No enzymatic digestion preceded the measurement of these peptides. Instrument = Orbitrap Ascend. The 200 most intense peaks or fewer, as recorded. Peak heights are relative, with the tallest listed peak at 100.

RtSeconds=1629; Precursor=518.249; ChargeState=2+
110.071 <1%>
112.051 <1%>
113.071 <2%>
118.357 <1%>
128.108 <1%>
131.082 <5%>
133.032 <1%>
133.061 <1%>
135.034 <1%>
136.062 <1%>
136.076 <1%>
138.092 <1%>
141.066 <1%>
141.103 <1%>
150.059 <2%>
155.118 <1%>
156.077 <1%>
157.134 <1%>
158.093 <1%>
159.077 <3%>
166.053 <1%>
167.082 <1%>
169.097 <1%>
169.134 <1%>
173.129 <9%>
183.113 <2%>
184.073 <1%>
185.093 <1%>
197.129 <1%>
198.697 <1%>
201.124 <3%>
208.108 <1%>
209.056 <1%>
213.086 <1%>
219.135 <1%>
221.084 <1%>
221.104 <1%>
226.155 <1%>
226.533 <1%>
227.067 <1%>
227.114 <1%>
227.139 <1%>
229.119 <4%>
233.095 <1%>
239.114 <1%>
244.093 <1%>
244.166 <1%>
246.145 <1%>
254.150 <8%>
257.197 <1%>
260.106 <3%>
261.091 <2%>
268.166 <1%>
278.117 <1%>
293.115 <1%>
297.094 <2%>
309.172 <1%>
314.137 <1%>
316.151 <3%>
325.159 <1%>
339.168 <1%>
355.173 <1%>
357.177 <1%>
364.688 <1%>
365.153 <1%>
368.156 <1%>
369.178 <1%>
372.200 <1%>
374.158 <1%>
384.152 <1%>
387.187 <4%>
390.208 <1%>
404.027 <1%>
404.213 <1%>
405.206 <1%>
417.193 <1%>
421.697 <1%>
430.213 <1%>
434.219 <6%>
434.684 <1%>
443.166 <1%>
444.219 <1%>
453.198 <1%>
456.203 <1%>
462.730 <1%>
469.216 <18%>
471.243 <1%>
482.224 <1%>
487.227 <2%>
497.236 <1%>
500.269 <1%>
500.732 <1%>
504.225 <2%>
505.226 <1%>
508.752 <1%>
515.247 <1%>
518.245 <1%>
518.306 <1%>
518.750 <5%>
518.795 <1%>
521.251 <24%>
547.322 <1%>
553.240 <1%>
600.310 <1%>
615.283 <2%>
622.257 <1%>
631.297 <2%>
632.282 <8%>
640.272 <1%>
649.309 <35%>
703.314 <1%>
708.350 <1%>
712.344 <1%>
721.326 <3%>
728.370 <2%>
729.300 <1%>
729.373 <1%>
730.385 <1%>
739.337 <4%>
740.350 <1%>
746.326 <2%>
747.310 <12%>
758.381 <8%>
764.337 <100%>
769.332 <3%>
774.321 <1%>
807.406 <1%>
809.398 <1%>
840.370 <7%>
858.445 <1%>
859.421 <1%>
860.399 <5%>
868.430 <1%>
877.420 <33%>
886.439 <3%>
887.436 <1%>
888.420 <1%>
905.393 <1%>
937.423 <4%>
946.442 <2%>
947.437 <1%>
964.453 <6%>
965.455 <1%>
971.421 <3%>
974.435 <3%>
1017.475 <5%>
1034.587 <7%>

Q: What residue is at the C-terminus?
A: M, that is, methionine.

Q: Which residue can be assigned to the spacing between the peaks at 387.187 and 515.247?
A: Gap of 128.060 observed, consistent with residue mass 128.059 for glutamine (Q).

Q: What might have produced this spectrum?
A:
* ASIDQSRQM - secure, 99%

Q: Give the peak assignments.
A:
150.059,y1
278.117,y2
434.219,y3
521.251,y4
649.309,y5
325.159,y5^2
764.337,y6
877.420,y7
964.453,y8
159.077,b2
387.187,b4
515.247,b5
758.381,b7
886.439,b8
260.106,y2-18
261.091,y2-17
417.193,y3-17
504.225,y4-17
631.297,y5-18
632.282,y5-17
316.151,y5-18^2
746.326,y6-18
747.310,y6-17
374.158,y6-17^2
860.399,y7-17
430.213,y7-18^2
946.442,y8-18
141.066,b2-18
254.150,b3-18
369.178,b4-18
497.236,b5-18
868.430,b8-18
131.082,a2
244.166,a3
730.385,a7
858.445,a8
518.245,precursor^2
173.129,int SI-28
183.113,int SI-18
201.124,int SI
229.119,int ID
244.093,int DQ
357.177,int IDQ
372.200,int QSR
487.227,int DQSR
505.226,y4-17 isotope
887.436,b8 isotope
947.437,y8-18 isotope
965.455,y8 isotope